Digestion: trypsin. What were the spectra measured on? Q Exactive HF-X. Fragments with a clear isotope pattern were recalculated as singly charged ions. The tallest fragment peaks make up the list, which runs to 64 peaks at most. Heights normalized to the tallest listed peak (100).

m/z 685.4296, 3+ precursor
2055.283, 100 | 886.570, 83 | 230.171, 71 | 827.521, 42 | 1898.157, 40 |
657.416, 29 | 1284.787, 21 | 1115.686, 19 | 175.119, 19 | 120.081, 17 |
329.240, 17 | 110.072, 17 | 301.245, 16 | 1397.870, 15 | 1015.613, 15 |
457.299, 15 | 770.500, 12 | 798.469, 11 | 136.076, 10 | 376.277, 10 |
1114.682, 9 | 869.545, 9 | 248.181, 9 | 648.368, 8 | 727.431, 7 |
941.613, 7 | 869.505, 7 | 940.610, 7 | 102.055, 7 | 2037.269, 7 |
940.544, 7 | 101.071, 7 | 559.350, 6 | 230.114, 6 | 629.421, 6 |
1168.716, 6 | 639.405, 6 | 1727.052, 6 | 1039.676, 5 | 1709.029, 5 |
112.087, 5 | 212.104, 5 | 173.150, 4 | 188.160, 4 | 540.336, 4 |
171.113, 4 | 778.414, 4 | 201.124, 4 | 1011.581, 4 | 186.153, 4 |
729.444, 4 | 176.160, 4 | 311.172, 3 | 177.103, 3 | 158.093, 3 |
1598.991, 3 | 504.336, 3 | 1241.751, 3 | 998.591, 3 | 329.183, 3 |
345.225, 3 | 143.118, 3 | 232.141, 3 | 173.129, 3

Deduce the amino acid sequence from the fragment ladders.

For the precursor at m/z 685.4296 in charge state 3+, the neutral mass is 2053.267 Da.

y ladder, starting at 19.018 for water plus a proton, read from the C-terminus:
y1 175.119: +156.101 = R
y2 232.141: +57.022 = G
y3 345.225: +113.084 = L/I
y? 886.570: +541.345 = a gap that this step does not resolve
y? 1015.613: +129.043 = E
y? 1114.682: +99.069 = V
y? 1284.787: +170.105 = a gap that may be A + V, or G + L/I (this step gives no order)
y? 1397.870: +113.083 = L/I
What is left from the last y ion to MH+: 656.40 = a gap that this step does not resolve

Starting from a proton (1.007), the b series reads from the N-terminus:
b1 329.240: +328.233 = V with the terminal +229.16
b2 457.299: +128.059 = Q
b4 657.416: +200.117 = a gap that may be L/I + S, or T + V (this step gives no order)
b5 770.500: +113.084 = L/I
b6 827.521: +57.021 = G
b7 940.610: +113.089 = L/I
b8 1039.676: +99.066 = V
b9 1168.716: +129.040 = E

Sequence with mass gaps: (tmt)-VQ[200.117 Da]LGLVE[541.345 Da]LGR. Mass does not tell L from I, so L stands for either.

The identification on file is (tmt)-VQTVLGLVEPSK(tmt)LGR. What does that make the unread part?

TV accounts for the 200.117 gap (calc. 200.116).
PSK(tmt) accounts for the 541.345 gap (calc. 541.343).
The whole peptide comes to 2053.267 Da, against 2053.267 measured.

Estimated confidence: 0.99
Fragment matches: imm. Q = 101.071, imm. E = 102.055, imm. R-NH3 = 112.087, internal-LG-CO = 143.118, y1-NH3 = 158.093, internal-LG = 171.113, internal-TV-CO = 173.129, y1 = 175.119, internal-TV = 201.124, internal-QT-H2O = 212.104, internal-QT = 230.114, cleaved tag = 230.171, y2 = 232.141, a1 = 301.245, internal-QTV-H2O = 311.172, internal-QTV = 329.183, b1 = 329.240, y3 = 345.225, b2 = 457.299, b3-H2O = 540.336, a4 = 629.421, b4-H2O = 639.405, b4 = 657.416, b5 = 770.500, b6 = 827.521, y6-NH3 = 869.545, y6 = 886.570, b7 = 940.610, b7 isotope = 941.613, y7-NH3 = 998.591, y7 = 1015.613, b8 = 1039.676, y8 = 1114.682, b9 = 1168.716, y10 = 1284.787, y11 = 1397.870, y14-NH3 = 1709.029